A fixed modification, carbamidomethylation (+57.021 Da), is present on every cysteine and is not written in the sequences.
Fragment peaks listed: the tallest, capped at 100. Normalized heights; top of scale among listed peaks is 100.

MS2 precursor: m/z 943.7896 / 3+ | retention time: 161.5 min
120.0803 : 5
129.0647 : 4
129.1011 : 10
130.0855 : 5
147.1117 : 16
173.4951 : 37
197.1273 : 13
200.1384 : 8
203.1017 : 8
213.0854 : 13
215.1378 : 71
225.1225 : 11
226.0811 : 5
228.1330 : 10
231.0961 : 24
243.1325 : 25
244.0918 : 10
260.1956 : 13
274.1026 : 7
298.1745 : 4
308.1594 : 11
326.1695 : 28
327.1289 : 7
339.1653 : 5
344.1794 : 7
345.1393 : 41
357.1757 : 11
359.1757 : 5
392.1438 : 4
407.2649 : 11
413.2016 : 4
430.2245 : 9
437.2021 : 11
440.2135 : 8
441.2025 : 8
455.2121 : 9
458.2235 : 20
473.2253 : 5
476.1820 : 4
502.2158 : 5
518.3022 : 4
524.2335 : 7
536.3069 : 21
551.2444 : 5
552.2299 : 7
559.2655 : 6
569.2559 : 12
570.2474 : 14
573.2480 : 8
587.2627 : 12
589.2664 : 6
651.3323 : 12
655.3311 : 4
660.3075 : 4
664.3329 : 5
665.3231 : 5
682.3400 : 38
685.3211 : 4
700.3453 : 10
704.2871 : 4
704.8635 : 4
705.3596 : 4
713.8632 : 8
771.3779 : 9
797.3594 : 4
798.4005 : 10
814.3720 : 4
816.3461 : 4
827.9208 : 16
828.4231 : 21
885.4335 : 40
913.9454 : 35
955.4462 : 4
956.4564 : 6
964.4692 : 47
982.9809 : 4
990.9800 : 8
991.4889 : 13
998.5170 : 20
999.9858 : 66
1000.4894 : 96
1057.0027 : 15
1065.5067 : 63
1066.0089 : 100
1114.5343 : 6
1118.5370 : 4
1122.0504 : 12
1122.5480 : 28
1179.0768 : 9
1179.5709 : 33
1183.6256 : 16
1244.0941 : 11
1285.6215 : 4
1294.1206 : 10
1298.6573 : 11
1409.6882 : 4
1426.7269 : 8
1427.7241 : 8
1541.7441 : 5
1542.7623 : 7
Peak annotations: 147.1117 = y1 +K, 260.1956 = y2 +I, 407.2649 = y3 +F, 536.3069 = y4 +E, 651.3323 = y5 +D, 326.1695 = y5²⁺, 798.4005 = y6 +F, 885.4335 = y7 +S, 998.5170 = y8 +I, 1183.6256 = y10 +GK, 1298.6573 = y11 +D, 1426.7269 = y12 +Q, 713.8632 = y12²⁺, 1541.7441 = y13 +D, 771.3779 = y13²⁺, 827.9208 = y14²⁺ +L, 913.9454 = y16²⁺ +GD, 964.4692 = y17²⁺ +T, 999.9858 = y18²⁺ +A, 1065.5067 = y19²⁺ +M, 1122.0504 = y20²⁺ +L, 1179.0768 = y21²⁺ +N, 1294.1206 = y23²⁺ +TE, 243.1325 = b2 +EI, 344.1794 = b3 +T, 473.2253 = b4 +E, 587.2627 = b5 +N, 700.3453 = b6 +L, 129.1011 = y1-H2O, 130.0855 = y1-NH3, 518.3022 = y4-H2O, 1409.6882 = y12-NH3, 704.8635 = y12-H2O²⁺, 705.3596 = y12-NH3²⁺, 955.4462 = y17-H2O²⁺, 990.9800 = y18-H2O²⁺, 991.4889 = y18-NH3²⁺, 1057.0027 = y19-NH3²⁺, 1285.6215 = y23-NH3²⁺, 225.1225 = b2-H2O, 455.2121 = b4-H2O, 569.2559 = b5-H2O, 570.2474 = b5-NH3, 682.3400 = b6-H2O, 814.3720 = b7-NH3, 215.1378 = a2, 200.1384 = NL-CO internal, 203.1017 = TE-CO internal, 213.0854 = TE-H2O internal, 226.0811 = EN-H2O internal, 228.1330 = NL internal, 231.0961 = TE internal, 244.0918 = EN internal, 274.1026 = TGD internal, 327.1289 = TEN-H2O internal, 339.1653 = ENL-H2O internal, 345.1393 = TEN internal, 357.1757 = ENL internal, 359.1757 = NLM internal, 392.1438 = FDE internal, 458.2235 = ITEN internal, 120.0803 = immonium F, 828.4231 = y14²⁺ 13C, 1000.4894 = y18²⁺ 13C, 1066.0089 = y19²⁺ 13C, 1122.5480 = y20²⁺ 13C, 1427.7241 = y12 13C
Sequences that fit:
#1 EITENLMATGDLDQDGKISFDEFIK 99%
Chemical formula: C123H193N29O45S | Calculated mass: 2828.3426 Da | Share of listed intensity explained: 82% | Bond coverage: 21 of 24 | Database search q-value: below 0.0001 | From protein: Plastin-2 (Lcp1, Q61233) | Organism: Mus musculus

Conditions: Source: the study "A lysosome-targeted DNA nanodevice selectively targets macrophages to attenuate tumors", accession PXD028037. Sample: Mus musculus. Cleaved with trypsin. Fragmentation: HCD; instrument: Orbitrap Fusion Lumos.